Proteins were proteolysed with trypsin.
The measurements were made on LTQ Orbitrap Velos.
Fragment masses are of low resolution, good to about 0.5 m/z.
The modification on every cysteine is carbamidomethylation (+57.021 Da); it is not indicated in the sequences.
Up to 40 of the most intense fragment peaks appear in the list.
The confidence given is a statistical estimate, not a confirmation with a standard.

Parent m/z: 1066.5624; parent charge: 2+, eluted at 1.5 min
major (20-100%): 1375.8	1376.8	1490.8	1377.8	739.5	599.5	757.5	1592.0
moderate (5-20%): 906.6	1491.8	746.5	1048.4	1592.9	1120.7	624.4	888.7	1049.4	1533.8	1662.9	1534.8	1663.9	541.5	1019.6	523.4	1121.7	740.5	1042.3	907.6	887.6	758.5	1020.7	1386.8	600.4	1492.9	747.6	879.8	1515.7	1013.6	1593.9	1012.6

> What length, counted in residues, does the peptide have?
The peptide is 20 residues long.

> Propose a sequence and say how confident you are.
GTVVLATDPSATLCFPLIEK (99%)

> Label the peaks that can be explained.
599.5: y5
746.5: y6
906.6: y7
1019.6: y8
1120.7: y9
1375.8: y12
1490.8: y13
1592.0: y14
1662.9: y15
888.7: y16++
541.5: b6
757.5: b8
1012.6: b11
1386.8: b14
1533.8: b15
879.8: y16-H2O++
523.4: b6-H2O
624.4: b7-H2O
739.5: b8-H2O
1515.7: b15-H2O
600.4: y5 13C
740.5: b8-H2O 13C
747.6: y6 13C
758.5: b8 13C
907.6: y7 13C
1121.7: y9 13C
1376.8: y12 13C
1491.8: y13 13C
1534.8: b15 13C
1592.9: y14 13C
1663.9: y15 13C

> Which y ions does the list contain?
y5, y6, y7, y8, y9, y12, y13, y14, y15 and y16.

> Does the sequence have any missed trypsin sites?
No.

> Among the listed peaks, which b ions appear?
b6, b8, b11, b14 and b15.